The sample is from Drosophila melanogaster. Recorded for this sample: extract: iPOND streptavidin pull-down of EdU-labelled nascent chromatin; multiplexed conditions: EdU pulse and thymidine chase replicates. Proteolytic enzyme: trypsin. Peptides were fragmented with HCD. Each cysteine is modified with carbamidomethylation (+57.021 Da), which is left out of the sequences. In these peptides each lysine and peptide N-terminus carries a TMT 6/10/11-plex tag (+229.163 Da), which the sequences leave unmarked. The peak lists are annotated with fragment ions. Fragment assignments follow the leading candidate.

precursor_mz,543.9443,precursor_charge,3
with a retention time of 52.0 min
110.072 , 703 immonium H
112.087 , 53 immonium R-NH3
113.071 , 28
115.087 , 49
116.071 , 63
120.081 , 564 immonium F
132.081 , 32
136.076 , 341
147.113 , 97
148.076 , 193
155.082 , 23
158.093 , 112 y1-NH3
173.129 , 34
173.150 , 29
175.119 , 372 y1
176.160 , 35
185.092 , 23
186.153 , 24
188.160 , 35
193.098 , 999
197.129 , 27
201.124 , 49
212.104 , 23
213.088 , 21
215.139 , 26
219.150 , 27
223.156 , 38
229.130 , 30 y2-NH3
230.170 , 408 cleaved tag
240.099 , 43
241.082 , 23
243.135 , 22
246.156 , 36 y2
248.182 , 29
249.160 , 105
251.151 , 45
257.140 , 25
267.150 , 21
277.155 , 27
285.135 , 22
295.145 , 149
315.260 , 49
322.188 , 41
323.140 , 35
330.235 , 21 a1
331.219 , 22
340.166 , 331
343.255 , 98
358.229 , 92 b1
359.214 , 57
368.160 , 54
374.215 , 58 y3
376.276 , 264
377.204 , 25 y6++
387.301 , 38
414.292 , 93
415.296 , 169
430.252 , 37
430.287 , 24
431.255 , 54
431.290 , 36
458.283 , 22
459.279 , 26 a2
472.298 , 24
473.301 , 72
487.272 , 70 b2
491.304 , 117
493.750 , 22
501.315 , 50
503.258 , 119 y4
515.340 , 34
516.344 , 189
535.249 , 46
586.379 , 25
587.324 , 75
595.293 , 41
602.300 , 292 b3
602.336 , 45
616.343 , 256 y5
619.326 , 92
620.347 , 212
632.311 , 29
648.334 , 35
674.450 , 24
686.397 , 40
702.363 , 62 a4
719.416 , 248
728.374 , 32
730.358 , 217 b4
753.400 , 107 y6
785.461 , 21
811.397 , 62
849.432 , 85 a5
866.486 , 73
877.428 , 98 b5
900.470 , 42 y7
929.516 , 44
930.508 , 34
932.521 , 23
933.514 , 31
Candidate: QEDQFHLEQAR (99%)
Modifications: only the fixed ones | Molecular formula: C67[13C]4H109N20[15N]O23 | Mass error: +0.1 ppm | Share of listed intensity explained: 40% | Cleavages seen: 10 of 10